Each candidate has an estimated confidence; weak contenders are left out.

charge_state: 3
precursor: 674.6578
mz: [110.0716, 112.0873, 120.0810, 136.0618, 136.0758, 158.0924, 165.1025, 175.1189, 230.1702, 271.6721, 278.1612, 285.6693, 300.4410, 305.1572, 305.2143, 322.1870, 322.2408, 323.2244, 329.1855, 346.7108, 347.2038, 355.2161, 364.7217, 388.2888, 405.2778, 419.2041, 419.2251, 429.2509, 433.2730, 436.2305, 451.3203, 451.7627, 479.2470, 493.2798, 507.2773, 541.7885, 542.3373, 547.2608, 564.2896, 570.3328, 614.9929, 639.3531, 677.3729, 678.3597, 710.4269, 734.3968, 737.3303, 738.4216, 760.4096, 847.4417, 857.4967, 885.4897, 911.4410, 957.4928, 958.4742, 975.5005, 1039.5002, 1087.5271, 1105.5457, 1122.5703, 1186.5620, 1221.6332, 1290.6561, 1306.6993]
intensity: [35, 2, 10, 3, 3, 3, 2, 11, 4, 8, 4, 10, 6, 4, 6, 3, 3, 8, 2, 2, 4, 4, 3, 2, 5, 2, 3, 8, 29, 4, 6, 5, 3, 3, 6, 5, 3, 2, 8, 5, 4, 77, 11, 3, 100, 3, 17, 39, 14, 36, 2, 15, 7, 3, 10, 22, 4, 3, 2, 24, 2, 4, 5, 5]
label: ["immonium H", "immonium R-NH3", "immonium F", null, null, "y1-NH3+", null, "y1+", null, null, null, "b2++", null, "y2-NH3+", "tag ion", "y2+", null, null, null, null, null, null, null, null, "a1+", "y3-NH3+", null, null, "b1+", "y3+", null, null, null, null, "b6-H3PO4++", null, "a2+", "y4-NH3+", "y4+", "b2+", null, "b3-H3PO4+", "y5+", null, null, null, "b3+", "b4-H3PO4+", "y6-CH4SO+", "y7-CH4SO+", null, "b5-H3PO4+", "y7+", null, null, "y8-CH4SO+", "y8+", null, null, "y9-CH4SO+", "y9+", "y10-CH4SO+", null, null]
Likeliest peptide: (+304.21)-QHS(+79.97)VFQSM(+15.99)LQNFR (prob. 0.99)
Modified residues: a TMTpro tag on the N-terminus, phosphorylation on S3 and oxidation on M8 | Formula: C79[13C]7H134N23[15N]2O27PS | Monoisotopic mass: 2020.9515 Da | Explained intensity: 65% | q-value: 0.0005 | Protein match: G protein-regulated inducer of neurite outgrowth 3 (GPRIN3, Q6ZVF9) | Protein positions: 749-761 | Organism: Homo sapiens | Measured neutral mass: 2020.952 Da | Order not fixed by the main ion series: S7-M8

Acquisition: The sample was prepared from Homo sapiens. Experimental condition: material: left ventricular myocardium. Peptides were generated by digestion with trypsin. Measurements were performed with Q Exactive HF-X as the instrument. Processing: isotope clusters collapsed and converted to charge 1; other peaks left as measured.